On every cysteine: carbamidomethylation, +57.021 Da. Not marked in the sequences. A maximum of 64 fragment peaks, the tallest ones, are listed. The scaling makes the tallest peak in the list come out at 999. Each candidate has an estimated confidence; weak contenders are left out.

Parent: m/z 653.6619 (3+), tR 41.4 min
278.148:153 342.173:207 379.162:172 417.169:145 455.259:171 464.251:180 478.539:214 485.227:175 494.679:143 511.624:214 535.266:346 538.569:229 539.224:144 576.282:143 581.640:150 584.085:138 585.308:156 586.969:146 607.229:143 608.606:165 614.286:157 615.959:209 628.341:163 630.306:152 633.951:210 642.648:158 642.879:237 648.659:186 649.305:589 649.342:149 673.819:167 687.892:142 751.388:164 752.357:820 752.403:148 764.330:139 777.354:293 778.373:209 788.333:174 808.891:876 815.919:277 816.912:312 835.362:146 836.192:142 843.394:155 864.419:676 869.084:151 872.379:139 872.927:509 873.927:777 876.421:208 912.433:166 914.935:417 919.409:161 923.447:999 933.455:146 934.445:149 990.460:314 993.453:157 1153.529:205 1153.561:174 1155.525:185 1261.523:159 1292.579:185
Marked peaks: 535.266: y(4)+, 649.305: y(5)+ +N, 777.354: y(6)+ +Q, 876.421: y(7)+ +V, 933.455: y(8)+ +G, 990.460: y(9)+ +G, 1153.529: y(10)+ +Y, 752.357: y(13)++ +NVH, 808.891: y(14)++ +I, 872.927: y(15)++ +Q, 923.447: y(16)++ +T, 864.419: y(15)-NH3++, 914.935: y(16)-NH3++, 342.173: int. VQN, 455.259: int. QINV
Assignment: LTQINVHYGGVQNLCSR (0.99)
PTMs: only the fixed ones
Formula: C83H135N27O26S
Precursor mass error: -7.8 ppm
Explained intensity: 43%
Bond coverage: 11 of 16
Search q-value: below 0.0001
Precursor neutral mass: 1957.964 Da
Specificity: one end was not made by the enzyme
Stretches of unproven order: N5-H7, L14-R17

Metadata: Experimental condition: organism: Macaca fascicularis; material: sperm. Proteins were subjected to digestion with trypsin. Source instrument: timsTOF Pro.